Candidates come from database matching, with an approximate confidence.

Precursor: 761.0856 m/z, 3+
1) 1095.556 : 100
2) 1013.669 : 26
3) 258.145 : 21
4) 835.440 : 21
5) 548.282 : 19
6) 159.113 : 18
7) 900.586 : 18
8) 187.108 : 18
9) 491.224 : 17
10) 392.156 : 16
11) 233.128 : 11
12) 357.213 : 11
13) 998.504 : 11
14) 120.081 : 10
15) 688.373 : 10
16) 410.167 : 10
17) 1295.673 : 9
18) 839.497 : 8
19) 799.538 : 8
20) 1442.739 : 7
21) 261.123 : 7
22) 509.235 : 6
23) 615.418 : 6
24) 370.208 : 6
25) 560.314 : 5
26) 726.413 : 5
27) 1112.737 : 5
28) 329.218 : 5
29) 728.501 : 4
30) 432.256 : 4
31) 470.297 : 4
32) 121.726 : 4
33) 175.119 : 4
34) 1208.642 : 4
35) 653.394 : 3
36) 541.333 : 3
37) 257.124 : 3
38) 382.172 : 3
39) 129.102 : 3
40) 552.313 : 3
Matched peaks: y1 +R = 175.119; y4 +TGV = 432.256; y5 +Q = 560.314; y6 +Q = 688.373; y7 +F = 835.440; y8 +Y = 998.504; y9 +P = 1095.556; y9^2 = 548.282; y10 +I = 1208.642; y11 +S = 1295.673; y12 +F = 1442.739; b2 +SV = 187.108; b3 +A = 258.145; b4 +V = 357.213; b5 +I = 470.297; b6 +A = 541.333; b8 +AN = 726.413; b9 +I = 839.497; a2 = 159.113; a4 = 329.218; internal PY-28 = 233.128; internal QQ = 257.124; internal PY = 261.123; internal IAAN = 370.208; immonium F = 120.081
Best match: SVAVIAANIFSIPYFQQTGVR
Certainty: 0.99
Monoisotopic mass: 2280.2267 Da; Share of listed intensity explained: 71%; Cleavages seen: 16 of 20; Species: Homo sapiens; Cleavage: one end was not made by the enzyme

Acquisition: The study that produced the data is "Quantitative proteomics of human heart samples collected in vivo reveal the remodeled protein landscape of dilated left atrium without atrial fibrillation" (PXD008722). Sample organism: Homo sapiens. The proteins had been digested by trypsin. The instrument was Q Exactive, and the fragmentation method was HCD.